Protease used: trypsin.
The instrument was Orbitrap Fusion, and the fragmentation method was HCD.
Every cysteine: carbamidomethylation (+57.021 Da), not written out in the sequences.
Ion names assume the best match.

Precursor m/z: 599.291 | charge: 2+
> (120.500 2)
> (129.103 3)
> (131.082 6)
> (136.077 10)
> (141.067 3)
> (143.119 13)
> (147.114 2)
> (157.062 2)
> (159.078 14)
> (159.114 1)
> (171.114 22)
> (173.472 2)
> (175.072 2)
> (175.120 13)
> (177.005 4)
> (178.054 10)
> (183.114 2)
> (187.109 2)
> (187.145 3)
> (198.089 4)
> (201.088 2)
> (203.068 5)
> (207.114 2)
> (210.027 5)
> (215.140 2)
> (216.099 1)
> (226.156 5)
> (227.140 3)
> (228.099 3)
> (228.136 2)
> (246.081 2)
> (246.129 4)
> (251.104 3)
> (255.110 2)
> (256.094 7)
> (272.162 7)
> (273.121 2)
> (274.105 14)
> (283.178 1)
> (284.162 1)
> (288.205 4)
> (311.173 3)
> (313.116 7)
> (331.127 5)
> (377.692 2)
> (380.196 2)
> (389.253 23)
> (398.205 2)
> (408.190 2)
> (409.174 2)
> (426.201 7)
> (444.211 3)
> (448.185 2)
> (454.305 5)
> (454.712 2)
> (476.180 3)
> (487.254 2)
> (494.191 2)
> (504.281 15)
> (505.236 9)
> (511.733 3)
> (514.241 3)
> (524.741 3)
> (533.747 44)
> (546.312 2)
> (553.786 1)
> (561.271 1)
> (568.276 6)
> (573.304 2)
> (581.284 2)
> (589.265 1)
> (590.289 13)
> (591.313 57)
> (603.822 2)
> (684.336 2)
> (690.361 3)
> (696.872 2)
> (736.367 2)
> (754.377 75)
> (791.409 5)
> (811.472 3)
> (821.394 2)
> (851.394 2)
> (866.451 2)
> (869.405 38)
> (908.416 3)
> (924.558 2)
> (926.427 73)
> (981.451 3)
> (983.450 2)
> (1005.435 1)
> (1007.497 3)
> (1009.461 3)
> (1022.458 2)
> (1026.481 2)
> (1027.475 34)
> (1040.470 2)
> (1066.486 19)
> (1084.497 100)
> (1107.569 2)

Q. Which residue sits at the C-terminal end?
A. Arginine [R].

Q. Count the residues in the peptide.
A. Peptide length = 11 residues.

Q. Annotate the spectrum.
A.
mz,ion
175.120,y1 +R
288.205,y2 +I
389.253,y3 +T
504.281,y4 +D
591.313,y5 +S
754.377,y6 +Y
377.692,y6++
869.405,y7 +D
926.427,y8 +G
1027.475,y9 +T
514.241,y9++
1084.497,y10 +G
171.114,b2 +IG
272.162,b3 +T
444.211,b5 +GD
487.254,y4-NH3
573.304,y5-H2O
736.367,y6-H2O
851.394,y7-H2O
908.416,y8-H2O
454.712,y8-H2O++
1009.461,y9-H2O
505.236,y9-H2O++
1066.486,y10-H2O
533.747,y10-H2O++
311.173,b4-H2O
426.201,b5-H2O
589.265,b6-H2O
143.119,a2
590.289,precursor-H2O++
131.082,int. GT-CO
141.067,int. GT-H2O
159.078,int. GT
175.072,int. SD-CO
187.145,int. TI-CO
198.089,int. GTG-H2O
203.068,int. SD
215.140,int. TI
216.099,int. GTG
251.104,int. YS
256.094,int. TGD-H2O
274.105,int. TGD
331.127,int. GTGD
136.077,Y immonium

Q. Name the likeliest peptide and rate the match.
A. IGTGDYSDTIR, 99%

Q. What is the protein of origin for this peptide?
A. Arginine biosynthesis bifunctional protein ArgJ (argJ, Q1PZS8, Kuenenia stuttgartiensis), residues 384 to 394.

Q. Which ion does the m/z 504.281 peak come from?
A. That peak, m/z 504.281, is y4: the last 4 residues (DTIR), charge 1+.

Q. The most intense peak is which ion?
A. The peak at m/z 1084.497 is y10: the last 10 residues (GTGDYSDTIR), charge 1+.